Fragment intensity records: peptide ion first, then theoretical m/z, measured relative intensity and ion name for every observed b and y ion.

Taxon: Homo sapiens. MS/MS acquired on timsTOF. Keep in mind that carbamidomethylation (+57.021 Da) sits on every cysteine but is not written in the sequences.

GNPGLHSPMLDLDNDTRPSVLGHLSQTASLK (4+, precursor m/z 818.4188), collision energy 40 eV
347.229	411	y3
439.230	244	b5
492.777	977	y9 2+
519.314	344	y5
576.289	688	b6
647.372	733	y6
663.321	688	b7
670.880	977	y13 2+
719.407	888	y14 2+
734.404	733	y7
839.380	821	b16 2+
847.488	611	y8
847.981	999	y16 2+
891.414	377	b9
905.495	655	y17 2+
917.431	877	b17 2+
962.516	644	y18 2+
1020.029	855	y19 2+
1041.569	544	y10
1076.572	755	y20 2+
1119.525	611	b11
1144.060	877	b22 2+

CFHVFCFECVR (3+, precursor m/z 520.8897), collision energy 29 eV
308.106	574	b2
346.155	483	b5 2+
355.668	380	y5 2+
434.218	367	y3
435.683	999	y6 2+
445.165	37	b3
544.234	169	b4
563.261	772	y4
691.302	516	b5
700.816	260	y10 2+
710.329	644	y5
851.333	619	b6
870.360	421	y6
998.401	186	b7
1017.428	45	y7

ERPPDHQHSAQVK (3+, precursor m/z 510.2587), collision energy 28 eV
335.188	316	y6 2+
366.675	391	b6 2+
374.240	209	y3
445.277	261	y4
467.746	233	y8 2+
499.234	430	b8 2+
532.309	261	y5
542.750	383	b9 2+
573.786	336	y10 2+
578.268	707	b10 2+
595.283	999	b5
622.313	261	y11 2+
642.297	375	b11 2+
669.368	241	y6
732.342	592	b6
797.426	332	y7
860.401	419	b7